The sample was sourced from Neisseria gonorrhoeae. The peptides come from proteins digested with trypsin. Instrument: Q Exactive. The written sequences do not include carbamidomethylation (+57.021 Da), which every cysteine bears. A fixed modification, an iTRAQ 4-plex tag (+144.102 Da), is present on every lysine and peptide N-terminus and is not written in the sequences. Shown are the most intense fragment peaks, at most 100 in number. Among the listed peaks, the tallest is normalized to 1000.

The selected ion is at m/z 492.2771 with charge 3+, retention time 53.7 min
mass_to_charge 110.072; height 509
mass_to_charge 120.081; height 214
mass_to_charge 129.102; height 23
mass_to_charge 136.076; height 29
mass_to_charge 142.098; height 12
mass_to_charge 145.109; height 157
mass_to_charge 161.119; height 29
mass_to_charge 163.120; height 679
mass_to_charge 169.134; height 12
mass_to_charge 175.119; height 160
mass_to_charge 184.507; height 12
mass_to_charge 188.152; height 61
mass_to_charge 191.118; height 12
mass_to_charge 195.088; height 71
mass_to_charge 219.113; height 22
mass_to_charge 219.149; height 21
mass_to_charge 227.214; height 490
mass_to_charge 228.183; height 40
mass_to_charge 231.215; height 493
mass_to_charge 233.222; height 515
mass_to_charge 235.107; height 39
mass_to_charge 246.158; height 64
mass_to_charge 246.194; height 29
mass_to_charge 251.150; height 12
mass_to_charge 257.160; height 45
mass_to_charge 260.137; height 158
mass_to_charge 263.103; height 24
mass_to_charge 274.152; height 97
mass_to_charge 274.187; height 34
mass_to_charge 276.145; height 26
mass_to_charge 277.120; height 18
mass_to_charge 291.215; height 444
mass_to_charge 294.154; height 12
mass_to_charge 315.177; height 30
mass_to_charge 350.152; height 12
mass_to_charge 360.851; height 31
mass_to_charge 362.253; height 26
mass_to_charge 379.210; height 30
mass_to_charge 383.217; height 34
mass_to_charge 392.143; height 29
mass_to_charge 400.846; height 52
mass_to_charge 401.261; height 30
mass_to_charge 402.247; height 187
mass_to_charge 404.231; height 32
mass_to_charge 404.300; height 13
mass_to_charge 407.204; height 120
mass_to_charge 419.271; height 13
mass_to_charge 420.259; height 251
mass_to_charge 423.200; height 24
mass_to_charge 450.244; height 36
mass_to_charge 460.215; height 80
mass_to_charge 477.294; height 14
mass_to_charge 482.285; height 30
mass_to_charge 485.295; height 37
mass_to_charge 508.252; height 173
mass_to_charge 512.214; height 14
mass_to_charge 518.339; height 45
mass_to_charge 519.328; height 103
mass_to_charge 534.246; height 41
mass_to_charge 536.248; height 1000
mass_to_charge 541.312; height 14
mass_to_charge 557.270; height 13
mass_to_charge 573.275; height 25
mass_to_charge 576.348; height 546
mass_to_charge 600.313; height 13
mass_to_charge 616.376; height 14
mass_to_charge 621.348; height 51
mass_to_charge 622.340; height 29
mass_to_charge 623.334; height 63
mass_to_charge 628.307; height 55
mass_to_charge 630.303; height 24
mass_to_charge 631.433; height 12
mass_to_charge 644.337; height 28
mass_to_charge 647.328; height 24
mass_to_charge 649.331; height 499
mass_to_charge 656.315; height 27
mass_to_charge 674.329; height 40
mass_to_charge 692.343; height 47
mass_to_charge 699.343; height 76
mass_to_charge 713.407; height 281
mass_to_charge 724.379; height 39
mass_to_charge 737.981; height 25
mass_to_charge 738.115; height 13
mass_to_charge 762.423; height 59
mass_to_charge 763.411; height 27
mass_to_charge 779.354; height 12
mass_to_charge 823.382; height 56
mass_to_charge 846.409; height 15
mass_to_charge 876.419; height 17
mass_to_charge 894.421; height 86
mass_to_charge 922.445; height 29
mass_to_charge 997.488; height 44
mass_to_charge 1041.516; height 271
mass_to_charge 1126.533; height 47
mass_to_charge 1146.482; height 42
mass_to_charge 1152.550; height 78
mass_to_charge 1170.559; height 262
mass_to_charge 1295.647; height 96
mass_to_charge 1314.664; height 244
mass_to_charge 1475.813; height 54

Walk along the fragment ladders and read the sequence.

At charge 3+, a precursor m/z of 492.2771 gives a neutral mass of 1473.809 Da.

y series, C-terminal end first, starting from the mass of water plus a proton (19.018):
y1 291.215: +272.197 = K(+144.10)
y2 420.259: +129.044 = E
y3 519.328: +99.069 = V
y4 576.348: +57.020 = G
y5 713.407: +137.059 = H
Beyond the last y ion, up to the whole peptide (MH+): 761.41 = a gap, not read here

Reading from the N-terminal end, the b series starts at a proton (1.007):
b1 260.137: +259.130 = D with the terminal +144.10
b2 407.204: +147.067 = F
b3 536.248: +129.044 = E
b4 649.331: +113.083 = L/I
b5 762.423: +113.092 = L/I

Peptide: DFEIIHGVEK | calculated mass: 1473.807 Da. The mass differences alone cannot distinguish L from I.

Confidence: confident, 99%
Ions assigned: 291.215 is y1 | 420.259 is y2 | 519.328 is y3 | 576.348 is y4 | 713.407 is y5 | 260.137 is b1 | 407.204 is b2 | 536.248 is b3 | 649.331 is b4 | 762.423 is b5 | 450.244 is b6²⁺ | 274.187 is y1-NH3 | 402.247 is y2-H2O | 379.210 is a2 | 508.252 is a3 | 195.088 is int(HG) | 251.150 is int(IH) | 277.120 is int(FE) | 294.154 is int(HGV) | 423.200 is int(HGVE) | 110.072 is Imm-H | 120.081 is Imm-F | 145.109 is tag ion